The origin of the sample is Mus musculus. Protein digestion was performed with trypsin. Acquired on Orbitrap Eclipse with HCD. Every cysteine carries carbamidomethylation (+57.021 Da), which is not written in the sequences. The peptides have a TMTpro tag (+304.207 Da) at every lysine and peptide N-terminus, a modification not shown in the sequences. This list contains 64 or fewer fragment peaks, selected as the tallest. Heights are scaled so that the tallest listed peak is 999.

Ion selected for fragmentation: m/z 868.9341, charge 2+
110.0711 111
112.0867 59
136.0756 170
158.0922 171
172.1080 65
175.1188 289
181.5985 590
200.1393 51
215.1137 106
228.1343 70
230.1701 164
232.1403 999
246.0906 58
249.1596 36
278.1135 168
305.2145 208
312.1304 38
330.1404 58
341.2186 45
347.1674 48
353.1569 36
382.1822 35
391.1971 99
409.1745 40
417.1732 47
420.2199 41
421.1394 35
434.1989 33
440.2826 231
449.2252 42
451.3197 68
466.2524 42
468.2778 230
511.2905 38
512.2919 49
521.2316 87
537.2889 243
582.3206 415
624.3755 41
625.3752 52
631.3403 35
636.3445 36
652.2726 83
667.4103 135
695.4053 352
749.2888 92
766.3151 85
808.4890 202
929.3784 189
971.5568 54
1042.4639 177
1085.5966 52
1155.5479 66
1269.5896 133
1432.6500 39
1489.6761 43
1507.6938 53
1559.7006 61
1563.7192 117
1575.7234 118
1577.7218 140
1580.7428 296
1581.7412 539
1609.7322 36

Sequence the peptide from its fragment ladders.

The 2+ precursor at m/z 868.9341 corresponds to a neutral mass of 1735.854 Da.

Stepping through the y ions from the C-terminus, beginning from water plus a proton (19.018):
y1 175.1188: +156.1010 = R
y2 232.1403: +57.0215 = G
y3 347.1674: +115.0271 = D
y4 434.1989: +87.0315 = S
y5 521.2316: +87.0327 = S
y6 652.2726: +131.0410 = M
y7 766.3151: +114.0425 = N
y8 929.3784: +163.0633 = Y
y9 1042.4639: +113.0855 = L/I
y10 1155.5479: +113.0840 = L/I
y11 1269.5896: +114.0417 = N
Remaining mass between the last y ion and MH+: 467.27 = Y with the terminal +304.21

From the N-terminus, the b series, with one proton (1.007) as its origin:
b1 468.2778: +467.2705 = Y with the terminal +304.21
b2 582.3206: +114.0428 = N
b3 695.4053: +113.0847 = L/I
b4 808.4890: +113.0837 = L/I
b5 971.5568: +163.0678 = Y
b6 1085.5966: +114.0398 = N

Answer: the peptide is YNIIYNMSSDGR, with calculated mass 1735.852 Da. Telling L from I takes more than these masses.

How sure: very high
Peak identities:
y1 175.12
y2 232.14
y3 347.17
y4 434.20
y5 521.23
y6 652.27
y7 766.32
y8 929.38
y9 1042.46
y10 1155.55
y11 1269.59
b1 468.28
b2 582.32
b3 695.41
b4 808.49
b5 971.56
b6 1085.60
y1-NH3 158.09
y2-NH3 215.11
y3-NH3 330.14
y4-NH3 417.17
y7-NH3 749.29
a1 440.28
a3 667.41
internal-NI-CO 200.14
internal-NI 228.13
internal-NM 246.09
internal-YN 278.11
internal-NII 341.22
internal-IYN 391.20
internal-MSSD 421.14
R-NH3 immonium 112.09
Y immonium 136.08
cleaved tag 305.21